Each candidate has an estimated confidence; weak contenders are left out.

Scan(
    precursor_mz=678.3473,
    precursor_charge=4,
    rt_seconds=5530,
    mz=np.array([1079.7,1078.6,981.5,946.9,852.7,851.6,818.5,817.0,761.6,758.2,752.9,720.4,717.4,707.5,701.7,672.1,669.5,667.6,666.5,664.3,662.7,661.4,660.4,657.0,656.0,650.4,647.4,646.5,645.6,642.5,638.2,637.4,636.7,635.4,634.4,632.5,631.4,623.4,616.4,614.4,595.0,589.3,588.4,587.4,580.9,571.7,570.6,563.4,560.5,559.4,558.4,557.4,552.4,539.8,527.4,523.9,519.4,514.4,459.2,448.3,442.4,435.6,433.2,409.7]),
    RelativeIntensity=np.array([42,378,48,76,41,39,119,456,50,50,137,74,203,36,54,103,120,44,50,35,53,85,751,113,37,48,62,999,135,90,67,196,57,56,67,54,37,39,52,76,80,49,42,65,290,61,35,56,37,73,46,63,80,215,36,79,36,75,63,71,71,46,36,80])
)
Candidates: {"[TMT6plex]-K[TMT6plex]GGSEENLC[Carbamidomethyl]AQPYHEIYTR": "near certain"}
PTMs: a TMT 6/10/11-plex tag on the N-terminus, a TMT 6/10/11-plex tag on K1 and carbamidomethylation on C9
Formula: C112[13C]8H186N30[15N]2O37S
Calculated monoisotopic mass: 2709.3586 Da
Share of listed intensity explained: 34%
Bonds covered: 9 of 18
Species: Mus musculus
Matched peaks: y4 (552.4) | y6 (818.5) | y6++ (409.7) | y7 (981.5) | y8 (1078.6) | y8++ (539.8) | b1 (587.4) | b7++ (580.9) | b8++ (637.4) | b9++ (717.4) | b10++ (752.9) | b11++ (817.0) | y9-H2O++ (595.0) | y8 isotope (1079.7)

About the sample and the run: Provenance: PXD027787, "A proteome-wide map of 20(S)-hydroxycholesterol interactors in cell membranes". Origin (species): Mus musculus. Sample details: strain: NIH3T3; material: cell lysate; extract: biotinylated 20(S)-hydroxycholesterol probe pulldown; method: TMT10plex labelling, real-time search. Protease used: trypsin. The peptide ions were fragmented by CID. Fragment masses are of low resolution, good to about 0.5 m/z.